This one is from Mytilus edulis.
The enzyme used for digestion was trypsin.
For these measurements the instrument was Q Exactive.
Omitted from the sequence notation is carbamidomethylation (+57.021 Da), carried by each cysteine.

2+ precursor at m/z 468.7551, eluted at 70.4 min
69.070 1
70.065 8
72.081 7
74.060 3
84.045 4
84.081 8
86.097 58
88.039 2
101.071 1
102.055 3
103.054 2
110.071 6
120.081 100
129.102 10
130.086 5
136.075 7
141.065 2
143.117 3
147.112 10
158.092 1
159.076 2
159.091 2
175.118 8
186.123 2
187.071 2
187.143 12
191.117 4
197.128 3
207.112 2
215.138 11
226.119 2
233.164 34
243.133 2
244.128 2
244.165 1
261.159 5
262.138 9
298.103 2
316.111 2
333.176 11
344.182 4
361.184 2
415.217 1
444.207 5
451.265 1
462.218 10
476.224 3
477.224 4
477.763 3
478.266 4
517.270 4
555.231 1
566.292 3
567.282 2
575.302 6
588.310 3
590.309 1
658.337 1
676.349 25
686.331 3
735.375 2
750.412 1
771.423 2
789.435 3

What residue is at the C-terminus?
Residue: lysine (K).

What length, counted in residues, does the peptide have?
8 residues.

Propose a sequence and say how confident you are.
- FLTLEADK: 0.99

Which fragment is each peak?
m/z 74.060: immonium T
m/z 84.045: immonium E-H2O
m/z 84.081: immonium K-NH3
m/z 86.097: immonium L/I
m/z 88.039: immonium D
m/z 102.055: immonium E
m/z 120.081: immonium F
m/z 129.102: y(1)-H2O
m/z 130.086: y(1)-NH3
m/z 147.112: y(1)
m/z 159.076: int. AD-CO
m/z 187.071: int. AD
m/z 187.143: int. LT-CO
m/z 197.128: int. LT-H2O
m/z 215.138: int. LT
m/z 233.164: a(2)
m/z 243.133: int. LE
m/z 244.128: y(2)-H2O
m/z 261.159: b(2)
m/z 262.138: y(2)
m/z 298.103: int. EAD-H2O
m/z 316.111: int. EAD
m/z 333.176: y(3)
m/z 344.182: int. TLE
m/z 415.217: int. TLEA
m/z 444.207: y(4)-H2O
m/z 462.218: y(4)
m/z 575.302: y(5)
m/z 658.337: y(6)-H2O
m/z 676.349: y(6)
m/z 771.423: y(7)-H2O
m/z 789.435: y(7)